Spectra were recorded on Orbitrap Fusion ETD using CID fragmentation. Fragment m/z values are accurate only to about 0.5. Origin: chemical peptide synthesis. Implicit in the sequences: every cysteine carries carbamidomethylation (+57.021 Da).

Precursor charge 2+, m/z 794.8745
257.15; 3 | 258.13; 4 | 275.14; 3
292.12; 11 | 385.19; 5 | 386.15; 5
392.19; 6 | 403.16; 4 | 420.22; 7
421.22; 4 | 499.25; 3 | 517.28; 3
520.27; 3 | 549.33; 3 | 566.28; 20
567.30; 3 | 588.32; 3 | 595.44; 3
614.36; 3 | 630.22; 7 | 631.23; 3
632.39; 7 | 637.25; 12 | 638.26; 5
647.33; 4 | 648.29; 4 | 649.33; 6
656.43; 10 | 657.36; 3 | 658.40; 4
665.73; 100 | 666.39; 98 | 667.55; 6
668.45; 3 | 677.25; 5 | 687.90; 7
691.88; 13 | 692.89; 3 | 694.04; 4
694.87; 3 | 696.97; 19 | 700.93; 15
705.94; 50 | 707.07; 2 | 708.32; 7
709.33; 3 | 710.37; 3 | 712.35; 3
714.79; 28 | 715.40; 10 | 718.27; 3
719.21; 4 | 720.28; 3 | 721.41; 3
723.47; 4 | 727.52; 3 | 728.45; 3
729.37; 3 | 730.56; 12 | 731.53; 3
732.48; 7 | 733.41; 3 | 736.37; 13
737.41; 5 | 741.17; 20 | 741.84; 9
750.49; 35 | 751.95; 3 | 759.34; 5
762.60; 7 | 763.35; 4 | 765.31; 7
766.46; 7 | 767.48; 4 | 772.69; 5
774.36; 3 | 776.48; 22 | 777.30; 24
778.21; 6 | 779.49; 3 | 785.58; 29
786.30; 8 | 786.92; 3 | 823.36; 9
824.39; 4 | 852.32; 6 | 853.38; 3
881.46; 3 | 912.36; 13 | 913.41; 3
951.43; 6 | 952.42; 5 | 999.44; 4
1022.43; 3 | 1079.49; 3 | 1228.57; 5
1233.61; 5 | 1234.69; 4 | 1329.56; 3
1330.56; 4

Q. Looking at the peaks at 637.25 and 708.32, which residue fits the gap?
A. The two peaks differ by 71.07; this matches alanine (A), residue mass 71.04.

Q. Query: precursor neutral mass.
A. Evaluating 2 × (m/z − 1.00728) gives 1587.734 Da.

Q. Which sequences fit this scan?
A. LHCPEAGFSTQTVAA - very strong, 99%

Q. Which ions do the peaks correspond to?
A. y7 (677.25) | y9 (881.46) | b5 (637.25) | b6 (708.32) | b7 (765.31) | b8 (912.36) | b9 (999.44) | b11 (1228.57) | b12 (1329.56) | b12++ (665.73) | b13++ (714.79) | b14++ (750.49) | b13-H2O++ (705.94) | parent-H2O++ (785.58) | b5 isotope (638.26) | b6 isotope (709.33) | b8 isotope (913.41)